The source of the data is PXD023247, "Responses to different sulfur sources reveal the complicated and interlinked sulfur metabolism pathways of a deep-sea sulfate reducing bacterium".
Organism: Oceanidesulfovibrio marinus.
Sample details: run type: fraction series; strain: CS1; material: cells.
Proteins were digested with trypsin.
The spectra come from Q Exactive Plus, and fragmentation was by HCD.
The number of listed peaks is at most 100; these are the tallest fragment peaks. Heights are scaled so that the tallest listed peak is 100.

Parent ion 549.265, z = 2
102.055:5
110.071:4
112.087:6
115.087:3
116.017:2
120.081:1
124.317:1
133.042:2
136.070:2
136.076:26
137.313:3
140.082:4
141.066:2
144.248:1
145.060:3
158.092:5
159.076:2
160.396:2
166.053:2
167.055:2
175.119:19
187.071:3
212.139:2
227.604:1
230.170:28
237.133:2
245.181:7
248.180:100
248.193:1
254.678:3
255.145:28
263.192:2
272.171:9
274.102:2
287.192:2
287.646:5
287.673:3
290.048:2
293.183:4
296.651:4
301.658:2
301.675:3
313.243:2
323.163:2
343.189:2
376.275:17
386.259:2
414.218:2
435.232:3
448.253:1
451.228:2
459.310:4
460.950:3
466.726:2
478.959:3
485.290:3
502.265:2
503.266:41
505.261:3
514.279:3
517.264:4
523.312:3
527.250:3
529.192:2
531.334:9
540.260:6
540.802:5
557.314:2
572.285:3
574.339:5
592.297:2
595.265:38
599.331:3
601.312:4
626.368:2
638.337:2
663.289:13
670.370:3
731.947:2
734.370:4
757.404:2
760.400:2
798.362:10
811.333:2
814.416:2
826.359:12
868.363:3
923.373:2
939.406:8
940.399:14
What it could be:
1. (tmt)-GTDC(cam)YPR	fairly confident
Modifications: a TMT 6/10/11-plex tag on the N-terminus and carbamidomethylation on C4
Calculated monoisotopic mass: 1096.5174 Da
Explained intensity: 43%
Bond coverage: 5 of 6
Source protein: Homocysteine biosynthesis enzyme sulfur-incorporation domain-containing protein (DQK91_03270, A0A6P1ZK58)
Protein positions: 153-159
Protein's organism: Oceanidesulfovibrio marinus
Specificity: one end was not made by the enzyme
Order not shown by the fragments: T2-D3
Peak labels:
R-NH3 immonium	112.09
C(cam) immonium	133.04
Y immonium	136.08
y1-NH3	158.09
y1	175.12
whole tag	230.17
y2-NH3	255.15
y2	272.17
b1	287.19
y3	435.23
b3	503.27
parent-H2O²⁺	540.26
y4	595.27
b4	663.29
a5	798.36
y6	811.33
b5	826.36